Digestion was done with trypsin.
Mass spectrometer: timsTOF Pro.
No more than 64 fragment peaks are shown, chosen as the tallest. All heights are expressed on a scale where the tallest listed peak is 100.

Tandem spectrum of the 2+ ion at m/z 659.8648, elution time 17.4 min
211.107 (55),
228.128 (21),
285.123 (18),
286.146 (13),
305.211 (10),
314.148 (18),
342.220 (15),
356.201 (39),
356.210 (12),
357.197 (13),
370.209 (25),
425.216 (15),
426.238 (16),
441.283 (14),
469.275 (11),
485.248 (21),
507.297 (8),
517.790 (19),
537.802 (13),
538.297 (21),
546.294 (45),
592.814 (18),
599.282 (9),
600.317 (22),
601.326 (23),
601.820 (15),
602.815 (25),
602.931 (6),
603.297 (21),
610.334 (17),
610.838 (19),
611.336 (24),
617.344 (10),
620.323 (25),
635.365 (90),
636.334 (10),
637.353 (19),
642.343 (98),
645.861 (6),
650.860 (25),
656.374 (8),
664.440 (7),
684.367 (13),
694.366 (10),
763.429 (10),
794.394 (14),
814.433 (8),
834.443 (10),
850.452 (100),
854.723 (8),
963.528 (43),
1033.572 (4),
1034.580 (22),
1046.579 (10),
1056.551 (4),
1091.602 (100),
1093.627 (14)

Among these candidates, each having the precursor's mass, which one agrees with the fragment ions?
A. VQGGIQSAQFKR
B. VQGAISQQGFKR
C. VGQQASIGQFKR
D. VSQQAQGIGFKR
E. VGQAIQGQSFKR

B, i.e. VQGAISQQGFKR. Matches (b and y ions) = 5 for A, 12 for B, 5 for C, 2 for D and 6 for E.

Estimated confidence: 0.99
Ion assignments:
y4 507.297
y5 +Q 635.365
y6 +Q 763.429
y7 +S 850.452
y8 +I 963.528
y9 +A 1034.580
y9 2+ 517.790
y10 +G 1091.602
y10 2+ 546.294
y11 2+ +Q 610.334
b5 469.275
b7 +SQ 684.367
y11-H2O 2+ 601.326
y11-NH3 2+ 601.820
b2-NH3 211.107
b6-H2O 538.297
a5 441.283
a7 656.374
p-H2O 2+ 650.860
internal QQG 314.148
internal QGAI 370.209
y11 2+ isotope 610.838
y11 2+ 2nd isotope 611.336